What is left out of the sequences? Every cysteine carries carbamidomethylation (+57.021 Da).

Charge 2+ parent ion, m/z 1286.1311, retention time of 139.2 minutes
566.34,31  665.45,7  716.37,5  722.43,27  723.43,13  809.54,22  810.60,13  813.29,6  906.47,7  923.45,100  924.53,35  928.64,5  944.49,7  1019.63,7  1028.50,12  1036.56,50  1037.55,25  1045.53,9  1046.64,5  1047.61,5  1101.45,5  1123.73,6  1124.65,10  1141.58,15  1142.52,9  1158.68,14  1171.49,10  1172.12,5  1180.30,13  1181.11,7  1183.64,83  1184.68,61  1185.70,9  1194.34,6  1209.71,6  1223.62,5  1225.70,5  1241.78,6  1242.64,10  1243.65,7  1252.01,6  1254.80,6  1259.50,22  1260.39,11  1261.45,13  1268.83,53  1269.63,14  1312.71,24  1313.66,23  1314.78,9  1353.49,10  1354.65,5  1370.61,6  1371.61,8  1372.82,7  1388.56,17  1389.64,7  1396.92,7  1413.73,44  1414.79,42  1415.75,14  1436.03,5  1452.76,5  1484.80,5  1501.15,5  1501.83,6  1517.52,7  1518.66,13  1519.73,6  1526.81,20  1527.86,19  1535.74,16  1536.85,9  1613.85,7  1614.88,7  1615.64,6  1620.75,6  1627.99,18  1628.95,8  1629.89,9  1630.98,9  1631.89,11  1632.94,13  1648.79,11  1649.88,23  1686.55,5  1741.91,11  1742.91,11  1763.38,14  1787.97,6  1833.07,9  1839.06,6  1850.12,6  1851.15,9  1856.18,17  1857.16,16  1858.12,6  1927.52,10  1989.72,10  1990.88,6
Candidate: LVCASNANNTLTEFINSGVYDIR
Assignment confidence: confident, 99%
Also possible: -
Molecular formula: C110H175N31O38S | Calculated mass: 2570.2435 Da | Precursor error: +1.6 ppm | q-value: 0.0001 | Measured neutral mass: 2570.248 Da | Residues the ladder does not order: L1-V2, C3-A7, Y20-R23
Matched peaks: 566.34 -> y4; 665.45 -> y5; 716.37 -> b7; 722.43 -> y6; 723.43 -> y6 isotope; 809.54 -> y7; 810.60 -> y7 isotope; 813.29 -> b8-17; 906.47 -> y8-17; 923.45 -> y8; 924.53 -> y8 isotope; 928.64 -> y16^2; 944.49 -> b9; 1019.63 -> y9-17; 1028.50 -> b10-17; 1036.56 -> y9; 1037.55 -> y9 isotope; 1045.53 -> b10; 1046.64 -> b10 isotope; 1141.58 -> b11-17; 1142.52 -> b11-17 isotope; 1158.68 -> b11; 1180.30 -> y21^2; 1183.64 -> y10; 1184.68 -> y10 isotope; 1242.64 -> b12-17; 1243.65 -> b12-17 isotope; 1259.50 -> b12; 1260.39 -> b12 isotope; 1312.71 -> y11; 1313.66 -> y11 isotope; 1370.61 -> b13-18; 1371.61 -> b13-17; 1388.56 -> b13; 1389.64 -> b13 isotope; 1413.73 -> y12; 1414.79 -> y12 isotope; 1518.66 -> b14-17; 1519.73 -> b14-17 isotope; 1526.81 -> y13; 1527.86 -> y13 isotope; 1535.74 -> b14; 1536.85 -> b14 isotope; 1620.75 -> a15; 1627.99 -> y14; 1628.95 -> y14 isotope; 1631.89 -> b15-17; 1632.94 -> b15-17 isotope; 1648.79 -> b15; 1741.91 -> y15; 1742.91 -> y15 isotope

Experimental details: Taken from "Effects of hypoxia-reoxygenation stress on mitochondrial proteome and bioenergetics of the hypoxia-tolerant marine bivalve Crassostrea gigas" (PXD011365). Sample species: Magallana gigas. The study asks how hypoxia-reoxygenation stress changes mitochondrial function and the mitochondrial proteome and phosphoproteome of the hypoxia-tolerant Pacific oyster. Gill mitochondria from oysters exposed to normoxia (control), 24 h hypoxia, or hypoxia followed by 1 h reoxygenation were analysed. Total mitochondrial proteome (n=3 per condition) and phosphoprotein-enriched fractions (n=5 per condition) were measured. Recorded for this sample: material: gill mitochondria; extract: phosphoprotein-enriched mitochondrial proteins. Proteins were cut into peptides with trypsin. The peptide ions were fragmented by CID. Low-resolution MS/MS; allow 0.5 m/z on fragment masses.